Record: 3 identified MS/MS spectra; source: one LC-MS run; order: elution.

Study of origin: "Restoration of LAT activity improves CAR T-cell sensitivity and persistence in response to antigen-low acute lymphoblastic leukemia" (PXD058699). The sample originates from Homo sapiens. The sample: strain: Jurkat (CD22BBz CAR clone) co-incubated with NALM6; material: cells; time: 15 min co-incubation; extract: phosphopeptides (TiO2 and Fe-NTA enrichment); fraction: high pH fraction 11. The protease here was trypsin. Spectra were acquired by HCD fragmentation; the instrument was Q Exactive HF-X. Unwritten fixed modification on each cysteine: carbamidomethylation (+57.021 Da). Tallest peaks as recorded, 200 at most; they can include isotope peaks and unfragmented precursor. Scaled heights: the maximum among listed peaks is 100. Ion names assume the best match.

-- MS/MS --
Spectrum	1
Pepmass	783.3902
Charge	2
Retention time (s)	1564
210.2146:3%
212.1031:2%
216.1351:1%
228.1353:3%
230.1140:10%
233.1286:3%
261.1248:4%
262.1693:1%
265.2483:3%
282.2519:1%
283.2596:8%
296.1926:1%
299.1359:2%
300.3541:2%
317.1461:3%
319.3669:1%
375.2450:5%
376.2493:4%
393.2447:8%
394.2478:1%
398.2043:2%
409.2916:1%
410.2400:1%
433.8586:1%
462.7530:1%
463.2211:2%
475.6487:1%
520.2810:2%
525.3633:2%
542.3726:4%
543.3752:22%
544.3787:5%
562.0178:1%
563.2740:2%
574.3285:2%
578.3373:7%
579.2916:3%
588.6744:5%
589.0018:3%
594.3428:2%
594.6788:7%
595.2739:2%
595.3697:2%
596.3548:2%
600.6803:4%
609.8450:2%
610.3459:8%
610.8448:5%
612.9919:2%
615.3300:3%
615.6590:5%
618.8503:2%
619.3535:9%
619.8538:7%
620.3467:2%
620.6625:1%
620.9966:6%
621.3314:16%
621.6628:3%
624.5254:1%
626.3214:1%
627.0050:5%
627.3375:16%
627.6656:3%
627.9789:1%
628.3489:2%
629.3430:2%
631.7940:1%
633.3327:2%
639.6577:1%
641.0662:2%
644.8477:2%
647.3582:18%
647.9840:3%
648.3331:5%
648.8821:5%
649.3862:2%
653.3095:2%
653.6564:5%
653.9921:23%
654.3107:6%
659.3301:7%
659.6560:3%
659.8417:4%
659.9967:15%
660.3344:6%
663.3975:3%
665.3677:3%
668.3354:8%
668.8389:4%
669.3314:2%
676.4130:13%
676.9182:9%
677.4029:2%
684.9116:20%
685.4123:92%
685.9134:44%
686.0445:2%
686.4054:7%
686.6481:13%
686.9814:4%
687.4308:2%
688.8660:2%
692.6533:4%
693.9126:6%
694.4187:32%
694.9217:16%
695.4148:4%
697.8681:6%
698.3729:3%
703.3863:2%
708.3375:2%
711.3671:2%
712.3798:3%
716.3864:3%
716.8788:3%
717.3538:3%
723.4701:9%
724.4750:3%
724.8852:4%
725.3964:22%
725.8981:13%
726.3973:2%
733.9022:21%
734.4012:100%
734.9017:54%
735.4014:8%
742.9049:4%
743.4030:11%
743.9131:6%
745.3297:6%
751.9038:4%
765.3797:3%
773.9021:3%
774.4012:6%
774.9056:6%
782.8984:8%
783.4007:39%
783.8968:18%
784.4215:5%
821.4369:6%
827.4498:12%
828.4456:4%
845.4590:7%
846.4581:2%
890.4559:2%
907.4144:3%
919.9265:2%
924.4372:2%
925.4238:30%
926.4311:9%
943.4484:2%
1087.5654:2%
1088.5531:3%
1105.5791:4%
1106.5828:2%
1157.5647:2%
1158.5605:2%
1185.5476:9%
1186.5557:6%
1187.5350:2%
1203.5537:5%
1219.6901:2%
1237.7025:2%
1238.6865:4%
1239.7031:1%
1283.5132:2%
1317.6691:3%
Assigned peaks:
212.1031 b(2)-H2O
230.1140 b(2)
265.2483 y(2)-H2O
283.2596 y(2)
299.1359 b(3)-H2O
317.1461 b(3)
393.2447 int PYK[Label:2H(4)]
394.2478 int PYK[Label:2H(4)] M+1
398.2043 b(4)-H2O
463.2211 b(8)-H3PO4++
525.3633 y(4)-H2O
543.3752 y(4)
544.3787 y(4) M+1
578.3373 b(5)
647.3582 b(6)-H3PO4
659.3301 b(11)-H3PO4++
659.8417 y(10)-H2O++
723.4701 y(6)-H3PO4
724.4750 y(6)-H3PO4 M+1
734.4012 prec-H3PO4++
734.9017 prec-H3PO4++ M+1
735.4014 prec-H3PO4++ M+2
745.3297 b(6)
821.4369 y(6)
890.4559 y(7)-H3PO4
925.4238 b(8)-H3PO4
926.4311 b(8)-H3PO4 M+1
1185.5476 b(10)-H3PO4
1186.5557 b(10)-H3PO4 M+1
1238.6865 y(10)-H3PO4
1283.5132 b(10)
1317.6691 b(11)-H3PO4
Putative peptide: TQSVR[Label:13C(6)]S[Phospho]PT[Phospho]PYK[Label:2H(4)]K[Label:2H(4)]
Reliability: probable, 95%

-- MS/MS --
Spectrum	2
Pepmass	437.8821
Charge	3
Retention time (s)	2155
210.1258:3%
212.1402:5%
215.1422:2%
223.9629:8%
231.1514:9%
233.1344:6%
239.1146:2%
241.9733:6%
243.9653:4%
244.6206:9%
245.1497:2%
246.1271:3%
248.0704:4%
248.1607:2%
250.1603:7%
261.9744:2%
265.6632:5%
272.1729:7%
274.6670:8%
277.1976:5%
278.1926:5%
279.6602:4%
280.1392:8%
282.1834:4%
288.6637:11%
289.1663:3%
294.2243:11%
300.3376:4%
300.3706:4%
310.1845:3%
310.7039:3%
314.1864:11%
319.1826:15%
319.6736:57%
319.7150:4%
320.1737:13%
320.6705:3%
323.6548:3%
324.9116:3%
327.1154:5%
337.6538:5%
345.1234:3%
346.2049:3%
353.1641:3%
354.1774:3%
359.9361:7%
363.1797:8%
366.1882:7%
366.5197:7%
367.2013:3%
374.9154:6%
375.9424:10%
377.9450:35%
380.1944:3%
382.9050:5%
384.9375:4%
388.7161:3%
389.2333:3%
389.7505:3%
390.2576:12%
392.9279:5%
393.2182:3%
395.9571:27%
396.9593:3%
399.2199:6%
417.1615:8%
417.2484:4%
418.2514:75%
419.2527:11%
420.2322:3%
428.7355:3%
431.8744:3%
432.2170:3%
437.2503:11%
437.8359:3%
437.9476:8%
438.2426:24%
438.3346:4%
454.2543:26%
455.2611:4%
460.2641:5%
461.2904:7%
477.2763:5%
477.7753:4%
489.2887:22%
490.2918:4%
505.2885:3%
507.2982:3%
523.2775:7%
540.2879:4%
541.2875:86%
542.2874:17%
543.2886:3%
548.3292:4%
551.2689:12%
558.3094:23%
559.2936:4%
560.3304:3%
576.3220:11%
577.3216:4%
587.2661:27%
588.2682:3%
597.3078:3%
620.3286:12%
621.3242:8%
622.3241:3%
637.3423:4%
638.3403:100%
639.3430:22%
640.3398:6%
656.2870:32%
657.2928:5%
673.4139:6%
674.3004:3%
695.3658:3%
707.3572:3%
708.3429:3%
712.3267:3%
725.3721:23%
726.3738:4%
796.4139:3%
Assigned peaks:
233.1344 b(2)-NH3
245.1497 b(5)-H3PO4++
248.0704 int SC
250.1603 b(2)
277.1976 y(2)-NH3
288.6637 b(6)-H3PO4++
289.1663 b(6)-H3PO4++ M+1
294.2243 y(2)
319.1826 b(3)-H3PO4
319.6736 y(5)++
320.1737 y(5)++ M+1
327.1154 int PSC-H2O
337.6538 b(6)++
345.1234 int PSC
417.1615 b(3)
418.2514 b(4)-H3PO4
419.2527 b(4)-H3PO4 M+1
431.8744 prec-H2O+++
454.2543 y(3)
455.2611 y(3) M+1
489.2887 b(5)-H3PO4
490.2918 b(5)-H3PO4 M+1
523.2775 y(4)-H2O
541.2875 y(4)
542.2874 y(4) M+1
543.2886 y(4) M+2
576.3220 b(6)-H3PO4
577.3216 b(6)-H3PO4 M+1
587.2661 b(5)
588.2682 b(5) M+1
620.3286 y(5)-H2O
638.3403 y(5)
639.3430 y(5) M+1
656.2870 b(6)-H2O
657.2928 b(6)-H2O M+1
674.3004 b(6)
707.3572 y(6)-H2O
708.3429 y(6)-NH3
725.3721 y(6)
726.3738 y(6) M+1
796.4139 y(7)
Putative peptide: SR[Label:13C(6)]S[Phospho]VASPSCLR[Label:13C(6)]
Reliability: probable, 95%

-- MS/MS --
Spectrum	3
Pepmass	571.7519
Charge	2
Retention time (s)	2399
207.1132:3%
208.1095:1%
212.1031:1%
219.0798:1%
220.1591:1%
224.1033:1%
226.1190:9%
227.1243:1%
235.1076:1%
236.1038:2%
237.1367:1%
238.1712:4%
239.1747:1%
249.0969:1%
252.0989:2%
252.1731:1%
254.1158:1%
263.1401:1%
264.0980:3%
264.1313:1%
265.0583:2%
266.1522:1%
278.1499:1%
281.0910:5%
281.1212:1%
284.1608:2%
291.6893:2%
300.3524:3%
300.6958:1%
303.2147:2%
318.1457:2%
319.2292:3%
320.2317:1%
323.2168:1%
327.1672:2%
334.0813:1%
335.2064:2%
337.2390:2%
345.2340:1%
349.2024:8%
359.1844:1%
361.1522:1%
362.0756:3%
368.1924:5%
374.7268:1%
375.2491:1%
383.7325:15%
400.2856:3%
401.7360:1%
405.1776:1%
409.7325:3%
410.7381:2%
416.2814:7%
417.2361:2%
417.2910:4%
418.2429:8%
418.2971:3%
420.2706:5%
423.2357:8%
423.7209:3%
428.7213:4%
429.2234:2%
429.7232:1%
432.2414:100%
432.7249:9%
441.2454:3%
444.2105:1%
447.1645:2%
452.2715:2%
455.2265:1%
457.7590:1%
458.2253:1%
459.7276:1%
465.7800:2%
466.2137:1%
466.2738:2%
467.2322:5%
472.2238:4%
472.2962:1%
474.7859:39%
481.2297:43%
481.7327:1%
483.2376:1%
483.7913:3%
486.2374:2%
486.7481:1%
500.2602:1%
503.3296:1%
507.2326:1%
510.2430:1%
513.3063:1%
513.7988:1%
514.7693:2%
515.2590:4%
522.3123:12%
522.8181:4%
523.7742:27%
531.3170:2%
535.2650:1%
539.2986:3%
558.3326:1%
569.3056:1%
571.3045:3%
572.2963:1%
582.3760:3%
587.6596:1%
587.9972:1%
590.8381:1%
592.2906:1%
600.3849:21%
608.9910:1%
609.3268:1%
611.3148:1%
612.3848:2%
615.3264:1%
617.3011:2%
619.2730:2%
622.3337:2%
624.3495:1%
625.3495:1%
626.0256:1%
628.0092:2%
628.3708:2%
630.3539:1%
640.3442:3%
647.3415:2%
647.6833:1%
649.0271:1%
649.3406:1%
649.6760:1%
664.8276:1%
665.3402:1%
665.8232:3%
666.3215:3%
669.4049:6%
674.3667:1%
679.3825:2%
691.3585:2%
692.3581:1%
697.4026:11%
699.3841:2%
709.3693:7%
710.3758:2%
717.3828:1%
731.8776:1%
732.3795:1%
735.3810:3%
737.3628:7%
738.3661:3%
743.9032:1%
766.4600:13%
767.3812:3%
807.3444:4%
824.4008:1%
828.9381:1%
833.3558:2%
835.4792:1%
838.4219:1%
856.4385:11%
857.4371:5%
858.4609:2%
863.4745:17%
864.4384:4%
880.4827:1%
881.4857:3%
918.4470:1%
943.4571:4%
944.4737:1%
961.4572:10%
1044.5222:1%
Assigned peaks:
220.1591 y(2)-H2O
238.1712 y(2)
239.1747 y(2) M+1
318.1457 b(3)-H2O
319.2292 y(3)-H2O
320.2317 y(3)-H2O M+1
337.2390 y(3)
405.1776 b(4)-H3PO4
428.7213 y(8)-H3PO4++
429.2234 y(8)-H3PO4++ M+1
429.7232 y(8)-H3PO4++ M+2
452.2715 y(4)
539.2986 y(5)
622.3337 y(6)-H2O
640.3442 y(6)
709.3693 y(7)-H3PO4
710.3758 y(7)-H3PO4 M+1
807.3444 y(7)
856.4385 y(8)-H3PO4
857.4371 y(8)-H3PO4 M+1
943.4571 y(9)-H3PO4
Putative peptide: TSFS[Phospho]TSDVSK[Label:2H(4)]
Reliability: probable, 85%
Alternative assignments: none of these (outside chance, 15%)